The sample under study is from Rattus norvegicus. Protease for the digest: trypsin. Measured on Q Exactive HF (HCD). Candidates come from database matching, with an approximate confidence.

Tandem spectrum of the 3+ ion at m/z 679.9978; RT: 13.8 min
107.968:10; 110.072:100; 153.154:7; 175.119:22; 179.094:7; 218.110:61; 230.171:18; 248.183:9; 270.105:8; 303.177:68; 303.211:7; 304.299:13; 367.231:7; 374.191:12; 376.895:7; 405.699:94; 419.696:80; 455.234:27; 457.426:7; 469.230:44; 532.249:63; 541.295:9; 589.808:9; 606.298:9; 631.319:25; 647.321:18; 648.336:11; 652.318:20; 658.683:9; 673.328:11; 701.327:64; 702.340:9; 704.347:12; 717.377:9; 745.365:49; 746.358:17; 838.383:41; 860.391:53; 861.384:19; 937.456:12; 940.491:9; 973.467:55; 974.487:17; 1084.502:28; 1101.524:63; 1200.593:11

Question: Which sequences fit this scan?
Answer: (tmt)-HSSC(cam)HVQLDNVGGDGAR
Match probability: 0.99

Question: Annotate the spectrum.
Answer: 110.072 = imm. H, 175.119 = y1, 230.171 = tag ion, 303.177 = y3, 367.231 = b1, 419.696 = b5^2, 469.230 = b6^2, 532.249 = y6, 541.295 = b3, 589.808 = b8^2, 631.319 = y7, 647.321 = b9^2, 673.328 = a4, 701.327 = b4, 704.347 = b10^2, 745.365 = y8, 838.383 = b5, 860.391 = y9, 937.456 = b6, 973.467 = y10, 1084.502 = y11-NH3, 1101.524 = y11, 1200.593 = y12

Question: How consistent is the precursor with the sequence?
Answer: The theoretical m/z is 679.9956, which gives an error of +3.3 ppm.

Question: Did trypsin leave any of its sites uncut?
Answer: None.

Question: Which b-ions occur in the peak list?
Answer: b1, b3, b4, b5, b6, b8, b9 and b10.

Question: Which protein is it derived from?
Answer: tRNA-dihydrouridine(47) synthase [NAD(P)(+)]-like (Dus3l, Q3KRC5), residues 248 to 264.